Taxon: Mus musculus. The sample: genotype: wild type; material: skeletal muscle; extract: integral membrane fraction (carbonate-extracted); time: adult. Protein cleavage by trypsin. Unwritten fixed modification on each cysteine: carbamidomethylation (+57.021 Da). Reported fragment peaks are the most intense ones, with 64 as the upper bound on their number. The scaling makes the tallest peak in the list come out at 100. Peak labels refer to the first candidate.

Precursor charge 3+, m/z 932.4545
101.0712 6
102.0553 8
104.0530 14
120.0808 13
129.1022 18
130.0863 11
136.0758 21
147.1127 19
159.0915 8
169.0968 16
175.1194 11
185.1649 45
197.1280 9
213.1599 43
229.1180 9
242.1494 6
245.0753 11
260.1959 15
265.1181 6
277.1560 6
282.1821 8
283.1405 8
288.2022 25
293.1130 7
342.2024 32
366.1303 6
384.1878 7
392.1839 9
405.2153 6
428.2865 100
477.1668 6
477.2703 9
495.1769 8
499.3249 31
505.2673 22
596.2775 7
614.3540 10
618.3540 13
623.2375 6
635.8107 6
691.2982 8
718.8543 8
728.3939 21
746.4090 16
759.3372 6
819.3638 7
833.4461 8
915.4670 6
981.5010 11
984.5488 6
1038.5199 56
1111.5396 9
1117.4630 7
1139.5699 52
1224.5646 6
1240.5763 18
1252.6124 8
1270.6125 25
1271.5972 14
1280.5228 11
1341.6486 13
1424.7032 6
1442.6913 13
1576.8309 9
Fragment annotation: 147.1127: y1 +K; 260.1959: y2 +L; 428.2865: y4 +PA; 499.3249: y5 +A; 614.3540: y6 +D; 728.3939: y7 +N; 981.5010: y10 +D(-18.01)GV; 1038.5199: y11 +G; 1139.5699: y12 +T; 1270.6125: y13 +M; 635.8107: y13++; 1341.6486: y14 +A; 1442.6913: y15 +T; 213.1599: b2 +IV; 342.2024: b3 +E; 505.2673: b4 +Y; 618.3540: b5 +L; 746.4090: b6 +Q; 833.4461: b7 +S; 1111.5396: b9 +YD; 1240.5763: b10 +E; 129.1022: y1-H2O; 130.0863: y1-NH3; 1252.6124: y13-H2O; 185.1649: a2; 477.2703: a4; 169.0968: int. AP; 229.1180: int. VE; 242.1494: int. LQ; 245.0753: int. DE; 265.1181: int. EY-CO; 277.1560: int. YL; 282.1821: int. PAL; 293.1130: int. EY; 366.1303: int. SYD; 392.1839: int. VEY; 405.2153: int. YLQ; 101.0712: Q immonium; 102.0553: E immonium; 104.0530: M immonium; 136.0758: Y immonium
Best hit: IVEYLQSYDEITAMTGD(-18.01)GVNDAPALK (prob. 0.85); else something else (prob. 0.15)
Modified residues: dehydration on D17
Mass error: +1.6 ppm
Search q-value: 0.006
Protein match: Sarcoplasmic/endoplasmic reticulum calcium ATPase 1 (Atp2a1, Q8R429)
Location: 687-712
Species: Mus musculus